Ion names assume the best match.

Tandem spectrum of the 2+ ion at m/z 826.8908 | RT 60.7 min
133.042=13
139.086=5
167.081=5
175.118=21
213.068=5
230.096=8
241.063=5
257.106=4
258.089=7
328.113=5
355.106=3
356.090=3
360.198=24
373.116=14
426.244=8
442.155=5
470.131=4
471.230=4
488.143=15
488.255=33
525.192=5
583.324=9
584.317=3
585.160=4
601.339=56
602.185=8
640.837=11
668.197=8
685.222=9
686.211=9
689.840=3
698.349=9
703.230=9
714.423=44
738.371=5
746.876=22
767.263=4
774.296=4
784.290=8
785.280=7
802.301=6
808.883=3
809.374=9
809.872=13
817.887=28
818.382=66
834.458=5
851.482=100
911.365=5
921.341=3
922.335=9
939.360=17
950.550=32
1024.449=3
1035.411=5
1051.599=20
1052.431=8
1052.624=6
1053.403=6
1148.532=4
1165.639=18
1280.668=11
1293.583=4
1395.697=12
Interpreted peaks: 175.118 y(1), 360.198 y(3), 488.255 y(4), 601.339 y(5), 714.423 y(6), 851.482 y(7), 426.244 y(7) 2+, 950.550 y(8), 1051.599 y(9), 1165.639 y(10), 583.324 y(10) 2+, 1280.668 y(11), 640.837 y(11) 2+, 1395.697 y(12), 698.349 y(12) 2+, 746.876 y(13) 2+, 258.089 b(2), 373.116 b(3), 488.143 b(4), 602.185 b(5), 703.230 b(6), 802.301 b(7), 939.360 b(8), 1293.583 b(11), 471.230 y(4)-NH3, 584.317 y(5)-NH3, 834.458 y(7)-NH3, 689.840 y(12)-NH3 2+, 355.106 b(3)-H2O, 470.131 b(4)-H2O, 585.160 b(5)-NH3, 685.222 b(6)-H2O, 686.211 b(6)-NH3, 784.290 b(7)-H2O, 785.280 b(7)-NH3, 921.341 b(8)-H2O, 922.335 b(8)-NH3, 1035.411 b(9)-NH3, 133.042 a(1), 230.096 a(2), 911.365 a(8), 817.887 precursor-H2O 2+, 818.382 precursor-NH3 2+, 328.113 internal PDD, 442.155 internal PDDN
Suggested sequence: C[Carbamidomethyl]PDDNTVHIIQGQR
Confidence: 99%
Also possible: none found
Mods: carbamidomethylation on C1
Elemental formula: C67H109N23O24S
Calculated monoisotopic mass: 1651.7737 Da
Precursor mass error: -4.0 ppm

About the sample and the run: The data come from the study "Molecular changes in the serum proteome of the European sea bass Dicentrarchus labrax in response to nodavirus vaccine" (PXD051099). The sample material stems from Dicentrarchus labrax. The study characterises the serum proteome of European sea bass by shotgun proteomics and compares serum from fish vaccinated against red-spotted grouper nervous necrosis nodavirus (RGNNV) with serum from unvaccinated fish. Sample conditions: material: blood serum. Proteins were subjected to digestion with trypsin. MS used: Orbitrap Exploris 480.